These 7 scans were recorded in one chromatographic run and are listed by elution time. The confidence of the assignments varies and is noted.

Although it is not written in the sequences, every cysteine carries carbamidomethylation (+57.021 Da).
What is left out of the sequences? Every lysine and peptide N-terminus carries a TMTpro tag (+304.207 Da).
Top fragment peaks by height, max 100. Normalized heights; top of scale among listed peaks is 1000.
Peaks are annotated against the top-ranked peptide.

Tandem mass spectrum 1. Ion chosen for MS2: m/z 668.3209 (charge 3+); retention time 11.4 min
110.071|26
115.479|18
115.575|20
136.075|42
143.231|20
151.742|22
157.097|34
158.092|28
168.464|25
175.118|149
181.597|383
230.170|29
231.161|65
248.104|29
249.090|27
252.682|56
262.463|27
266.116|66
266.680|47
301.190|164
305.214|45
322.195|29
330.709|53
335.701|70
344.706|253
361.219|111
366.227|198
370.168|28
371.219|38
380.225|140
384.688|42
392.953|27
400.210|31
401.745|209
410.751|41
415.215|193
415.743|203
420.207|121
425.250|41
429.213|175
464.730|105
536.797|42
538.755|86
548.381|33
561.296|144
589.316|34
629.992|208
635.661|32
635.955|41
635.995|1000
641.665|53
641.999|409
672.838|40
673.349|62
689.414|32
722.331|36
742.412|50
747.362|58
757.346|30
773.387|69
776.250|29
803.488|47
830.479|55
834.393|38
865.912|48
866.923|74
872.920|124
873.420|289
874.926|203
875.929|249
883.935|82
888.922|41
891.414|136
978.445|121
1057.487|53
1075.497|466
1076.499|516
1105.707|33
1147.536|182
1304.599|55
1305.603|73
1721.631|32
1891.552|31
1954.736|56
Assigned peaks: 1076.499 [y11 M+1] | 1075.497 [y11] | 344.706 [b4-H3PO4²⁺] | 415.743 [b6-H3PO4²⁺] | 429.213 [b5²⁺] | 301.190 [b3-H3PO4²⁺] | 175.118 [y1] | 561.296 [y5] | 380.225 [b5-H3PO4²⁺] | 891.414 [y9] | 978.445 [y10] | 420.207 [b5-H2O²⁺] | 361.219 [y3] | 464.730 [b6²⁺] | 1305.603 [y14 M+1] | 231.161 [b1²⁺] | 747.362 [y7] | 830.479 [b6-H3PO4] | 1304.599 [y14] | 1057.487 [y11-H2O] | 266.680 [b2²⁺] | 305.214 [whole tag] | 384.688 [b4-H2O²⁺] | 672.838 [b12-H3PO4²⁺] | 834.393 [y8] | 635.661 [parent-H3PO4³⁺] | 757.346 [b13²⁺] | 158.092 [y1-NH3]
Candidate: RAS(+79.97)SAAPSGSGEAESVR (prob. 0.95)
Error: -1.6 ppm
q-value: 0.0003

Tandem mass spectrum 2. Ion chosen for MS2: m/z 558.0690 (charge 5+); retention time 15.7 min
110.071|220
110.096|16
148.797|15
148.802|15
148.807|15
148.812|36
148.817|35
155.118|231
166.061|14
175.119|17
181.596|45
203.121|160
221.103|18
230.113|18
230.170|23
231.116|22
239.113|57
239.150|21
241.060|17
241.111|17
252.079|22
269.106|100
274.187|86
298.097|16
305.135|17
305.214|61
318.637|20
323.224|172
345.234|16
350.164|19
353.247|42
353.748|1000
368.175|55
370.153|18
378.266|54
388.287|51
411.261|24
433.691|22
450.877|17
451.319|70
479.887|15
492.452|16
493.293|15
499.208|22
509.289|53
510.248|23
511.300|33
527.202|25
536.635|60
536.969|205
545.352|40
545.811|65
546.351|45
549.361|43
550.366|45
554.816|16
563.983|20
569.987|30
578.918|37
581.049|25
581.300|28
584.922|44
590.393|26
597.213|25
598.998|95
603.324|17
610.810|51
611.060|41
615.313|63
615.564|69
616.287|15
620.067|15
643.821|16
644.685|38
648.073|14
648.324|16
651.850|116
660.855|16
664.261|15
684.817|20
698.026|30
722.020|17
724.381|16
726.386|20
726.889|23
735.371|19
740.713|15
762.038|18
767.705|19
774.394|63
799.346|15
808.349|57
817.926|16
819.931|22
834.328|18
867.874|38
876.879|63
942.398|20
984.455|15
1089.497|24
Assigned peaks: 353.748 [y3²⁺] | 110.071 [imm. H] | 651.850 [y9-H3PO4²⁺] | 451.319 [y1] | 545.811 [y7-H3PO4²⁺] | 305.214 [whole tag] | 511.300 [y6²⁺] | 590.393 [y2-NH3] | 527.202 [internal HTQC] | 411.261 [y4²⁺] | 684.817 [b9-H2O²⁺] | 370.153 [internal MHT] | 603.324 [y8-H3PO4²⁺] | 345.234 [y3-NH3²⁺]
Candidate: VMHTQCHSTPDS(+79.97)AEDVRK (prob. 0.50) / VMHTQCHST(+79.97)PDSAEDVRK (prob. 0.20) / VMHTQCHS(+79.97)TPDSAEDVRK (prob. 0.15) / something unlisted (prob. 0.15)
Too few site-determining ions to place the modification firmly.

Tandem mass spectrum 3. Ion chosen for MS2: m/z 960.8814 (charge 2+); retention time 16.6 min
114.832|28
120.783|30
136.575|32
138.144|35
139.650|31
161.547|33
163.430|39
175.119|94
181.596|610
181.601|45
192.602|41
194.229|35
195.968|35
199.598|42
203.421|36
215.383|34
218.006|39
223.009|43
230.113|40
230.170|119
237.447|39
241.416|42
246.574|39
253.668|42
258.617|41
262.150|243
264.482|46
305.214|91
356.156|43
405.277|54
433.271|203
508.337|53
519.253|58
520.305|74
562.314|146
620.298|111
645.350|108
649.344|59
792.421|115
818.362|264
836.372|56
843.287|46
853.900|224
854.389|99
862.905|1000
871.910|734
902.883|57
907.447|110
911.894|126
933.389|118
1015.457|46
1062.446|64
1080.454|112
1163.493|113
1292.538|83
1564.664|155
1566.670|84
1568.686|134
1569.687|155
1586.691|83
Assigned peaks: 818.362 [y7-H3PO4] | 262.150 [y2] | 433.271 [b1] | 562.314 [b2] | 911.894 [parent-H3PO4²⁺] | 933.389 [y8-H3PO4] | 792.421 [b4-H3PO4] | 1080.454 [y9-H3PO4] | 620.298 [y5] | 907.447 [b5-H3PO4] | 645.350 [b3-H3PO4] | 175.119 [y1] | 305.214 [whole tag] | 519.253 [y4] | 405.277 [a1]
Candidate: QET(+79.97)FDS(+79.97)ETQESR (prob. 0.98)
Error: -1.5 ppm
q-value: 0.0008

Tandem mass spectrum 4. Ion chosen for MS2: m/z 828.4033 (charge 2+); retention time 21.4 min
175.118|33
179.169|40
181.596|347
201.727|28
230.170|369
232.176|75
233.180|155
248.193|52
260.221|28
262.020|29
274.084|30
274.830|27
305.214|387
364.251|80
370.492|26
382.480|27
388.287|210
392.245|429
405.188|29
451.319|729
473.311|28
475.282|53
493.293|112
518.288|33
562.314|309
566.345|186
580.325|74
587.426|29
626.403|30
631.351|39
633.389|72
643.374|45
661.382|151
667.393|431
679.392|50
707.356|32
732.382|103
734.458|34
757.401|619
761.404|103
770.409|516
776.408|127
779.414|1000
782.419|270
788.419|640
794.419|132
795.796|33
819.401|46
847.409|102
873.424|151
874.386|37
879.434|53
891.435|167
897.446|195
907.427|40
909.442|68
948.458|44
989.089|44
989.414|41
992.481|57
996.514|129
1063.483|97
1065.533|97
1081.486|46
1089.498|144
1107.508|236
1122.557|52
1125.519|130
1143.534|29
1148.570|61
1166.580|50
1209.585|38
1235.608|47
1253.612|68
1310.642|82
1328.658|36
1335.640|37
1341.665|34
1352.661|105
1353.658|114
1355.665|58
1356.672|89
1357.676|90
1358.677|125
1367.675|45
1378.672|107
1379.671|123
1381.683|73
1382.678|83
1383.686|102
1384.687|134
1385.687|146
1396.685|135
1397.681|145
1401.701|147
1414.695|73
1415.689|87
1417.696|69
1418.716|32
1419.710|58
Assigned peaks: 779.414 [parent-H3PO4²⁺] | 451.319 [y1] | 667.393 [y3] | 392.245 [b1] | 305.214 [whole tag] | 562.314 [b3-H3PO4] | 782.419 [y4] | 1107.508 [b8-H3PO4] | 897.446 [y5] | 566.345 [y2] | 891.435 [b6-H3PO4] | 661.382 [b4-H3PO4] | 996.514 [y6] | 776.408 [b5-H3PO4] | 493.293 [b2] | 1065.533 [y7-H3PO4] | 364.251 [a1] | 992.481 [b7-H3PO4] | 879.434 [y5-H2O] | 475.282 [b2-H2O] | 1166.580 [y8-H3PO4] | 819.401 [parent-H2O²⁺] | 989.414 [b6] | 874.386 [b5]
Candidate: STS(+79.97)VDDTDK (prob. 0.99)
Error: -1.7 ppm
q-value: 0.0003

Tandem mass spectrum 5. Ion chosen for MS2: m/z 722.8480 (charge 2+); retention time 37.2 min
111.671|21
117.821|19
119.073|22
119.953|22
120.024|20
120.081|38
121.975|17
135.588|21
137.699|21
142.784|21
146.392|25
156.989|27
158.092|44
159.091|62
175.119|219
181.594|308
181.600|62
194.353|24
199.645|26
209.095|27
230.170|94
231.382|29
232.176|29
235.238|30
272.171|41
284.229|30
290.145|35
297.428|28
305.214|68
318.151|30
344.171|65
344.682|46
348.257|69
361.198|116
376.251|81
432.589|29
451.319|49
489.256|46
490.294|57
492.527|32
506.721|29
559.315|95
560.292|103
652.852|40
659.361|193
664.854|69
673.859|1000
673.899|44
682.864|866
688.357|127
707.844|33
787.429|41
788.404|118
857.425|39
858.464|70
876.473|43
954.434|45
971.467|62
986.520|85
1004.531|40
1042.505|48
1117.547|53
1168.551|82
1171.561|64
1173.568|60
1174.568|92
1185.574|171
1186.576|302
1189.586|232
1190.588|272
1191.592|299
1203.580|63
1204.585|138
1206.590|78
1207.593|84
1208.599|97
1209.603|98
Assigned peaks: 673.859 [parent-H3PO4²⁺] | 175.119 [y1] | 659.361 [y5] | 688.357 [b4-H3PO4] | 788.404 [y6] | 361.198 [y2] | 560.292 [y4] | 559.315 [b3-H3PO4] | 986.520 [b7-H3PO4] | 376.251 [b1] | 858.464 [b6-H3PO4] | 348.257 [a1] | 305.214 [whole tag] | 344.171 [y2-NH3] | 971.467 [y8-H3PO4] | 159.091 [imm. W] | 490.294 [b2] | 489.256 [y3] | 158.092 [y1-NH3] | 787.429 [b5-H3PO4] | 857.425 [y7-H3PO4]
Candidate: ANS(+79.97)EVAQWR (prob. 0.99)
Error: -1.2 ppm
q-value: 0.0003

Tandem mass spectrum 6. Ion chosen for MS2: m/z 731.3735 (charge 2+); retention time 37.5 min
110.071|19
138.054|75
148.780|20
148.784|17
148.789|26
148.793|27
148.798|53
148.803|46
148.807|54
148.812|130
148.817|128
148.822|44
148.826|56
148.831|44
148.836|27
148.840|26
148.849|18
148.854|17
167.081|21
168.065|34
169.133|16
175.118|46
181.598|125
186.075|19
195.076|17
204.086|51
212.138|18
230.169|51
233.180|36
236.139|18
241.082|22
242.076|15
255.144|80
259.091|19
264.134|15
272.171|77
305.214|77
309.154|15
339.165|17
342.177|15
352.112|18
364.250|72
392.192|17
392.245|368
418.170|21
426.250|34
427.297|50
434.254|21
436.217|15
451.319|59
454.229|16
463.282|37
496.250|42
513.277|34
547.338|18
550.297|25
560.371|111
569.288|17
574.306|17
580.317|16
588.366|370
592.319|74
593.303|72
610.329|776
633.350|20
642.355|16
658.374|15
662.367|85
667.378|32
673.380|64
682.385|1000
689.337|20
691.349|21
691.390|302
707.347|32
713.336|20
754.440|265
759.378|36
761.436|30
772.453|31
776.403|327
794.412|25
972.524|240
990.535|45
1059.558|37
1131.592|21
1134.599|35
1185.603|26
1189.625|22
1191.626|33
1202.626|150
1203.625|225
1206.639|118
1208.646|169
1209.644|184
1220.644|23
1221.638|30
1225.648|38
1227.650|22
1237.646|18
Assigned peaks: 682.385 [parent-H3PO4²⁺] | 610.329 [y6] | 588.366 [b3] | 392.245 [b1] | 776.403 [y8-H3PO4] | 754.440 [b5-H3PO4] | 972.524 [y10-H3PO4] | 560.371 [a3] | 255.144 [y2-NH3] | 272.171 [y2] | 305.214 [whole tag] | 592.319 [y6-H2O] | 364.250 [a1] | 593.303 [y6-NH3] | 175.118 [y1] | 496.250 [y5-NH3] | 513.277 [y5] | 339.165 [internal PPGS] | 342.177 [y3-NH3] | 436.217 [internal PPGSP]
Candidate: SPVPS(+79.97)PPGSPR (prob. 0.99)
Error: -1.7 ppm
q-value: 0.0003

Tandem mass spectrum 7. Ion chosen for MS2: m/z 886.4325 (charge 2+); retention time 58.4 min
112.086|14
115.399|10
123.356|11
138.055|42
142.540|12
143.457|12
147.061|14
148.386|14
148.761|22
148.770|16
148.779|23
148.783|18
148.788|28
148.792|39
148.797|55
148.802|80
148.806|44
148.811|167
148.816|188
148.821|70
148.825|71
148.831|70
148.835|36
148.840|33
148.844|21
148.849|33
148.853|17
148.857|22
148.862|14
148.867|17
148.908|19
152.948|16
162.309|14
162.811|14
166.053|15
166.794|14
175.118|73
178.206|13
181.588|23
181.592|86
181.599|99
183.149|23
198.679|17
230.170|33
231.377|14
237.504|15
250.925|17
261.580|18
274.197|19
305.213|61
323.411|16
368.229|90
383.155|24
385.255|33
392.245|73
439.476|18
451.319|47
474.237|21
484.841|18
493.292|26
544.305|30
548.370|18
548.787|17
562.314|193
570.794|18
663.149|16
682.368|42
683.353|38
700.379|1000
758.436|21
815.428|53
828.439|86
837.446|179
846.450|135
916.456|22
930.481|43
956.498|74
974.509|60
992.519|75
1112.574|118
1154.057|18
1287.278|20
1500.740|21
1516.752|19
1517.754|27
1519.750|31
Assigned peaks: 700.379 [y6] | 562.314 [b3-H3PO4] | 837.446 [parent-H3PO4²⁺] | 1112.574 [y10] | 368.229 [y3-NH3] | 392.245 [b1] | 175.118 [y1] | 305.213 [whole tag] | 974.509 [b7-H3PO4] | 682.368 [y6-H2O] | 683.353 [y6-NH3] | 385.255 [y3] | 493.292 [b2] | 916.456 [y8] | 758.436 [b5-H3PO4] | 112.086 [imm. R-NH3]
Candidate: STS(+79.97)PVTDPSMPIR (prob. 0.99)
Error: -2.5 ppm
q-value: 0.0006

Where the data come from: Sample: Mus musculus. Urea lysis, reduction/alkylation, Lys-C/trypsin digestion, TMT16plex (heart, kidney) or TMT11plex (liver) labelling with pooled reference channel, Fe-NTA phosphopeptide enrichment; nanoLC on Orbitrap Eclipse/Lumos, SPS-MS3, FAIMS. Experimental condition: strain: Collaborative Cross strains (mixed in multiplex); material: heart; treatment: fasted 6 hours; extract: Fe-NTA phosphopeptide enrichment; multiplexed samples: male and female mice of 58 Collaborative Cross strains plus pooled reference. The protease used was trypsin. Fragmented using HCD.